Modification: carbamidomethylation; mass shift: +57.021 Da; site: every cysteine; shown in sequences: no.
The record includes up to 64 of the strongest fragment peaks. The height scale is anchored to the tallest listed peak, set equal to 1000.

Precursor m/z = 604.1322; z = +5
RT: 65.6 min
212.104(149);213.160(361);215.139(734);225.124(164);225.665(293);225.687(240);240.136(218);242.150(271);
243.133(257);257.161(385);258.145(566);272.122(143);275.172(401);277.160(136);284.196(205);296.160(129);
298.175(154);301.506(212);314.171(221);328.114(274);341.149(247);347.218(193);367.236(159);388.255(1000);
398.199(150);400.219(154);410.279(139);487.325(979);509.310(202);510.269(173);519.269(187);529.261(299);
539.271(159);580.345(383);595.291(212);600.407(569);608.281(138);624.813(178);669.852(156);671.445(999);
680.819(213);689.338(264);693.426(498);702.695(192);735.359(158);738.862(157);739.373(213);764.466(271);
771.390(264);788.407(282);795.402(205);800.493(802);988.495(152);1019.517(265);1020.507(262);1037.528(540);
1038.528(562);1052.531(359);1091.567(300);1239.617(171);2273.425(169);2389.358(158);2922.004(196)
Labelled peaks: 275.172 [y2 +QK] | 388.255 [y3 +L] | 487.325 [y4 +V] | 600.407 [y5 +L] | 671.445 [y6 +A] | 800.493 [y7 +E] | 243.133 [b2 +EL] | 1037.528 [b9] | 519.269 [b9++] | 624.813 [b11++ +PN] | 689.338 [b12++ +E] | 738.862 [b13++ +V] | 788.407 [b14++ +V] | 1052.531 [b19++] | 257.161 [y2-H2O] | 258.145 [y2-NH3] | 225.124 [b2-H2O] | 1019.517 [b9-H2O] | 1020.507 [b9-NH3] | 510.269 [b9-H2O++] | 680.819 [b12-NH3++] | 215.139 [a2] | 212.104 [int PN] | 213.160 [int LV] | 242.150 [int LQ] | 272.122 [int VGD] | 284.196 [int ALV] | 296.160 [int IEA-H2O] | 314.171 [int IEA] | 341.149 [int PNE] | 400.219 [int KVGD] | 1038.528 [b9 13C]
Best candidate: ELSIKHDVDPNEVVKVGDEIEALVLQK
Confidence in the match: high, 99%
Mods: none
Theoretical neutral mass: 3015.6128 Da
Explained intensity: 65%
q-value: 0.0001
Protein match: 30S ribosomal protein S1 (rpsA, A0ABY6I3I2)
Location: 70-96
Order not shown by the fragments: E1-L2, S3-D9, P10-N11, K15-E19, Q26-K27

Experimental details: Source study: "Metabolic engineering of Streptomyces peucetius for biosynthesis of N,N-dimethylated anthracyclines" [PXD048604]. This one is from Streptomyces peucetius subsp. caesius. Proteins were cut into peptides with trypsin. MS2 spectra: HCD, acquired on Q Exactive HF.